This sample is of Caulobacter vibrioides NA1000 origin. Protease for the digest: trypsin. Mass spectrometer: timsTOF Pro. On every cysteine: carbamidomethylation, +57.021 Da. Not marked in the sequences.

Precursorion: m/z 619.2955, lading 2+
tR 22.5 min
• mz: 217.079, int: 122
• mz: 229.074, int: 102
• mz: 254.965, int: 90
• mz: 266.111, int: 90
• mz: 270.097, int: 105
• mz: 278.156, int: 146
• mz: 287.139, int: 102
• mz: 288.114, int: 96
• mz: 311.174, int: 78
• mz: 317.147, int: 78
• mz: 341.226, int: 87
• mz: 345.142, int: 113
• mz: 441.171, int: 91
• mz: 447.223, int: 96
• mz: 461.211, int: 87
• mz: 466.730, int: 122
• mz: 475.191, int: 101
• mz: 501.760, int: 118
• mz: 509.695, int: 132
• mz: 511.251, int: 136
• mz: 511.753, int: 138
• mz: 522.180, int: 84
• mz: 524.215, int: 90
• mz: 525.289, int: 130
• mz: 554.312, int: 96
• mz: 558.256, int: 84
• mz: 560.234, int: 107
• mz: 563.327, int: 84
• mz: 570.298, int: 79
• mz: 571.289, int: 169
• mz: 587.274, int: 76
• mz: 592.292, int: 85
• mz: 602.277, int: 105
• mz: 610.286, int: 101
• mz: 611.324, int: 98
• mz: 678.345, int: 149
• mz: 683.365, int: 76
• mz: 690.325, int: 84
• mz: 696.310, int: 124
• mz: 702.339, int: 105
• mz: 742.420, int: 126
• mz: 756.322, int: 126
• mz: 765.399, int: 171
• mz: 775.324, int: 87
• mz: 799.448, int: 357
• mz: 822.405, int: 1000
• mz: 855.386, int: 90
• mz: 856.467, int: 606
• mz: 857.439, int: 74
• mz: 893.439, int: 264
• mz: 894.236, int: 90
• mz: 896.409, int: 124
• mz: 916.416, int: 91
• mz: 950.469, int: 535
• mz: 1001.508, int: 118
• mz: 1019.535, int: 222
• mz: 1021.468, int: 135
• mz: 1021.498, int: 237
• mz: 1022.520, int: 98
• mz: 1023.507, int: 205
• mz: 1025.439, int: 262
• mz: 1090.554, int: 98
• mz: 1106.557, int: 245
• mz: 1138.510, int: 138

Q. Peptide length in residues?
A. 13 residues in total.

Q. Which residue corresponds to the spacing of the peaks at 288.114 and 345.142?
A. The peaks are 57.028 apart, matching glycine (G) with residue mass 57.021.

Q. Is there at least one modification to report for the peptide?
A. None to report.

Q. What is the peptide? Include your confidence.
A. SEAGAGSDVVSMK - 0.90

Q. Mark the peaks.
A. [(278.156, "y2"), (563.327, "y5"), (678.345, "y6"), (822.405, "y8"), (893.439, "y9"), (447.223, "y9(2+)"), (950.469, "y10"), (1021.498, "y11"), (511.251, "y11(2+)"), (217.079, "b2"), (288.114, "b3"), (345.142, "b4"), (560.234, "b7"), (466.730, "y10-H2O(2+)"), (756.322, "b9-H2O"), (855.386, "b10-H2O"), (317.147, "a4"), (610.286, "prec-H2O(2+)"), (511.753, "y11(2+) 13C")]

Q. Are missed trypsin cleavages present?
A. No missed cleavages.